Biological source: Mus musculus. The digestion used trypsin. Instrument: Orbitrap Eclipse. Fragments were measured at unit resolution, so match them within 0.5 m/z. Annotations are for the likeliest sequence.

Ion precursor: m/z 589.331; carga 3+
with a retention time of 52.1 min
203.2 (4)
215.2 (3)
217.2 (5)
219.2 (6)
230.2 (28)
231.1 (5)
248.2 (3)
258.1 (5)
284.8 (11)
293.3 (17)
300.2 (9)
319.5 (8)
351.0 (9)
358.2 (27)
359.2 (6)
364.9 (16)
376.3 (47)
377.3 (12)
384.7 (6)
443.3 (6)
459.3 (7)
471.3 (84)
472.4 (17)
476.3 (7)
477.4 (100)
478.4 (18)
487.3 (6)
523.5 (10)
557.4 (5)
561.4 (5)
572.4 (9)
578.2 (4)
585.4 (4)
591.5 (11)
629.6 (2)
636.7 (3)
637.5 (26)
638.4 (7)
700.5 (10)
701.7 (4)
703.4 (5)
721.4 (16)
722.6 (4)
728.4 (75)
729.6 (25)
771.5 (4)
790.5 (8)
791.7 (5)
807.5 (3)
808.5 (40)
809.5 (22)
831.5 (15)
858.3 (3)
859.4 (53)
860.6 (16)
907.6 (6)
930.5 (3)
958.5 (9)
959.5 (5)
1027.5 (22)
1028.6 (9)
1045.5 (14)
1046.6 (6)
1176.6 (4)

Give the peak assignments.
284.8 is b3^2, 358.2 is b1, 359.2 is b1 iso1, 364.9 is b4^2, 376.3 is y1, 377.3 is y1 iso1, 443.3 is a2, 459.3 is y2-H2O, 471.3 is b2, 472.4 is b2 iso1, 477.4 is y2, 478.4 is y2 iso1, 523.5 is b7^2, 572.4 is y3-H2O, 703.4 is y4-H2O, 721.4 is y4, 722.6 is y4 iso1, 728.4 is b4, 729.6 is b4 iso1, 808.5 is y5, 809.5 is y5 iso1, 859.4 is b5, 860.6 is b5 iso1, 907.6 is y6, 958.5 is b6, 959.5 is b6 iso1, 1027.5 is b7-H2O, 1028.6 is b7-H2O iso1, 1045.5 is b7, 1046.6 is b7 iso1, 1176.6 is b8

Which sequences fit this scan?
[+229.1629]-QIPC[+57.0215]MVSMLTK[+229.1629] 0.99

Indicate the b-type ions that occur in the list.
b1, b2, b3, b4, b5, b6, b7 and b8.

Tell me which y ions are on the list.
y1, y2, y4, y5 and y6.

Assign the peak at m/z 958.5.
What appears at m/z 958.5 is b6, namely the first 6 residues (QIPCMV), charge 1+.